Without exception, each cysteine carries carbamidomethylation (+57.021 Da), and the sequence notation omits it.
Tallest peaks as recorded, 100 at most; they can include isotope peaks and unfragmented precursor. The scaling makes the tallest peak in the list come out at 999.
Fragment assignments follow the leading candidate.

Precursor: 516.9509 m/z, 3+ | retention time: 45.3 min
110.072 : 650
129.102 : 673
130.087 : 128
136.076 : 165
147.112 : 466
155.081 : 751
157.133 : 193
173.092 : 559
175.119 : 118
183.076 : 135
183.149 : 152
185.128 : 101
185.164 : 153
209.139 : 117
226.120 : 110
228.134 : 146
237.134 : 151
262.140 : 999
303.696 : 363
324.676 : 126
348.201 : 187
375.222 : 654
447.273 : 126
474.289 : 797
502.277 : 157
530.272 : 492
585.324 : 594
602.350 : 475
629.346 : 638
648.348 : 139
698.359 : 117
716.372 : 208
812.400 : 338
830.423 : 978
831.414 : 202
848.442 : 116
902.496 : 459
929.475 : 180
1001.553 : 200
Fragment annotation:
mz,ion
147.112,y1 +K
262.140,y2 +D
375.222,y3 +L
474.289,y4 +V
602.350,y5 +Q
902.496,y8 +SNV
1001.553,y9 +V
129.102,y1-H2O
130.087,y1-NH3
585.324,y5-NH3
183.076,b2-H2O
530.272,b5-H2O
629.346,b6-H2O
716.372,b7-H2O
830.423,b8-H2O
929.475,b9-H2O
173.092,a2
209.139,int(HV-CO)
228.134,int(VQ)
237.134,int(HV)
348.201,int(PIH)
447.273,int(PIHV)
648.348,int(PIHVSN)
110.072,imm H
Putative peptide: EAPIHVSNVQVLDK
How sure: high, 99%
Mods: none | Formula: C68H113N19O22 | Theoretical neutral mass: 1547.8308 Da | Explained intensity: 76% | Bonds covered: 7 of 13 | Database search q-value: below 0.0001 | Source protein: Large ribosomal subunit protein uL24 (rplX, Q8DS24) | Protein positions: 60-73 | Observed mass: 1547.831 Da

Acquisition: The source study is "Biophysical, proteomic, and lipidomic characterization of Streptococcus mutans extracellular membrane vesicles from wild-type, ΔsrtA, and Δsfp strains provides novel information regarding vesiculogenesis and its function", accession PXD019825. The sample was obtained from Streptococcus mutans serotype C. Recorded for this sample: material: cytoplasmic membrane; medium: Terleckyj defined medium; genotype: sfp deletion. Digestion was done with trypsin. Note that the instrument was Q Exactive HF.